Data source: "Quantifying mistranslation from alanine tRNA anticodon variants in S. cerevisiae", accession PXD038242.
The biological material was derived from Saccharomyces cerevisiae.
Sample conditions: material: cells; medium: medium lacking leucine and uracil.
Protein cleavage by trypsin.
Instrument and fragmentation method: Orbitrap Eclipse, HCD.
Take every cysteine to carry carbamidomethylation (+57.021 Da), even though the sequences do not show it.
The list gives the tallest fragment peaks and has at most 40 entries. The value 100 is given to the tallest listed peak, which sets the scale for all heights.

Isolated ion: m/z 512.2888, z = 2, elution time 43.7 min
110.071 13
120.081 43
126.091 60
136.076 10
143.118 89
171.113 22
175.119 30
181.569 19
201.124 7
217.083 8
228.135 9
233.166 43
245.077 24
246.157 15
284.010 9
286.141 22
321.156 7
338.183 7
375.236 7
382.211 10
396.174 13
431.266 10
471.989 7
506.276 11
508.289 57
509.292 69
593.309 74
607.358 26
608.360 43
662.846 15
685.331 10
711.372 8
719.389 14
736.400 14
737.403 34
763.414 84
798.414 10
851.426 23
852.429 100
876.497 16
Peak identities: 143.118 -> imm. K(ac) | 763.414 -> y6 | 593.309 -> y5 | 126.091 -> imm. K(ac)-NH3 | 120.081 -> imm. F | 233.166 -> a2 | 175.119 -> y1 | 876.497 -> y7 | 506.276 -> y4 | 431.266 -> b3 | 382.211 -> y6^2 | 375.236 -> y3
Interpretation: FLK(+42.01)SMVTR - near certain, 99%
Modified residues: acetylation on K3 | Molecular formula: C46H78N12O12S | Error: +4.6 ppm | Matched intensity: 44% | Bonds covered: 6 of 7 | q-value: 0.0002 | Protein match: Serine/threonine-protein kinase RIO1 (RIO1, Q12196) | Taxon: Saccharomyces cerevisiae | Observed mass: 1022.563 Da
Likely also present: GLDEVGLYR, 2+, precursor 511.27. Ions: 171.113 -> b2 | 286.141 -> b3 | 338.183 -> y2 | 508.289 -> y4 | 607.358 -> y5 | 736.400 -> y6 | 851.426 -> y7